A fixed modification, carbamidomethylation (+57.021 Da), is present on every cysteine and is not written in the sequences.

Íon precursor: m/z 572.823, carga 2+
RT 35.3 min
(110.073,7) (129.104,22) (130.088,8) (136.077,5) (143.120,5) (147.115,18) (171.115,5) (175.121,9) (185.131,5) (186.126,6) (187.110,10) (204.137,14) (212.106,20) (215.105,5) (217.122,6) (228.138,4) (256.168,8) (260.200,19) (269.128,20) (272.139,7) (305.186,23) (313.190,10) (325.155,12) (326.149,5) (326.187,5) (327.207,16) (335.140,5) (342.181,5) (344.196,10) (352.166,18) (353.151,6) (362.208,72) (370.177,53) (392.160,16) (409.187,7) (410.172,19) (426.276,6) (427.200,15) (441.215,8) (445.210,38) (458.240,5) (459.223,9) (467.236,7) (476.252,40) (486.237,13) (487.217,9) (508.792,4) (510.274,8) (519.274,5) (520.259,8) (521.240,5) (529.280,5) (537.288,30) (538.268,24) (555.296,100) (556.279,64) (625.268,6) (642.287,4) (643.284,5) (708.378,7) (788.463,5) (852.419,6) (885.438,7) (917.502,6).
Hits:
- GAVEDKLGDIK: 0.90
Theoretical neutral mass: 1143.6136 Da
Bond coverage: 5 of 10
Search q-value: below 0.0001
Residues whose order the peaks leave open: G1-A2, D5-D9
Peak annotations:
| m/z | ion |
|---|---|
| 147.115 | y1 |
| 260.200 | y2 |
| 788.463 | y7 |
| 917.502 | y8 |
| 508.792 | y9++ |
| 228.138 | b3 |
| 885.438 | b9 |
| 129.104 | y1-H2O |
| 130.088 | y1-NH3 |

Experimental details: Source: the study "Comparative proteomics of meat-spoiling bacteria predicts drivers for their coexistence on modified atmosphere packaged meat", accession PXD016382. Experimental condition: material: bacterial cells; medium: meat simulation medium; time: exponential growth phase. Digestion protease: trypsin. Instrument: Q Exactive HF-X, HCD.